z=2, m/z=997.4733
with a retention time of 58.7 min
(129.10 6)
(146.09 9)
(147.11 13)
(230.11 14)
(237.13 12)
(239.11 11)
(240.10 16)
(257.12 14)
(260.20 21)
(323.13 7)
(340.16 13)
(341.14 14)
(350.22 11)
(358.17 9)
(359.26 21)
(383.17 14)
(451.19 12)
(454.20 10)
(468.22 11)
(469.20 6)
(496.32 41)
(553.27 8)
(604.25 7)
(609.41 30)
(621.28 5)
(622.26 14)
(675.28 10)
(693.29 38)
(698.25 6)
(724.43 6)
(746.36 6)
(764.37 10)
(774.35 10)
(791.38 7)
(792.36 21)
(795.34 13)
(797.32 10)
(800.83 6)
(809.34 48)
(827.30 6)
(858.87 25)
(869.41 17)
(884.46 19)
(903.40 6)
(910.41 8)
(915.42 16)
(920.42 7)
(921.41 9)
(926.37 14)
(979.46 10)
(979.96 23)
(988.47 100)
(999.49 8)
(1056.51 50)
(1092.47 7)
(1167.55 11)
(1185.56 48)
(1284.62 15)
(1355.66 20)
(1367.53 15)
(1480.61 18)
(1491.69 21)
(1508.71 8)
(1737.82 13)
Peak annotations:
y1 +K: 147.11
y2 +L: 260.20
y3 +V: 359.26
y4 +H: 496.32
y5 +I: 609.41
y6 +D: 724.43
y7 +C[Carbamidomethyl]: 884.46
y8 +D: 999.49
y9 +G: 1056.51
y10 +E: 1185.56
y11 +V: 1284.62
y12 +A: 1355.66
y13 +H[Oxidation]: 1508.71
y15 +TQ: 1737.82
y15++: 869.41
b2 +QQ: 257.12
b3 +T: 358.17
y1-H2O: 129.10
y10-H2O: 1167.55
y13-NH3: 1491.69
b2-H2O: 239.11
b2-NH3: 240.10
b3-H2O: 340.16
b3-NH3: 341.14
b4-H2O: 468.22
b4-NH3: 469.20
b5-H2O: 621.28
b5-NH3: 622.26
b6-NH3: 693.29
b7-H2O: 791.38
b7-NH3: 792.36
b8-H2O: 920.42
b8-NH3: 921.41
b10-H2O: 1092.47
b12-H2O: 1367.53
b13-H2O: 1480.61
b14-H2O++: 809.34
b15-H2O++: 858.87
b16-H2O++: 915.42
prec-H2O++: 988.47
int(QT): 230.11
int(HV): 237.13
int(IHV): 350.22
int(TQH[Oxidation]): 383.17
int(TQH[Oxidation]A): 454.20
Top hit: QQTQH[Oxidation]AVEGDC[Carbamidomethyl]DIHVLK
Reliability: fairly high
Matched intensity: 83%
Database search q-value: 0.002
Protein match: Alpha-2-HS-glycoprotein (AHSG, P12763)
Residues: 104-120
Neutral mass: 1992.932 Da

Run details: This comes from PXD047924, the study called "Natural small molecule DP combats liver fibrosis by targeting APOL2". This sample is of Homo sapiens origin. Recorded for this sample: strain: LX-2; material: hepatic stellate cells (live-cell labeling); comparison: 20 µM DP-PT probe versus 20 µM DP-PT probe plus 100 µM DP. Enzymatic digestion was performed using trypsin. Mass spectrometer Q Exactive, fragmentation HCD.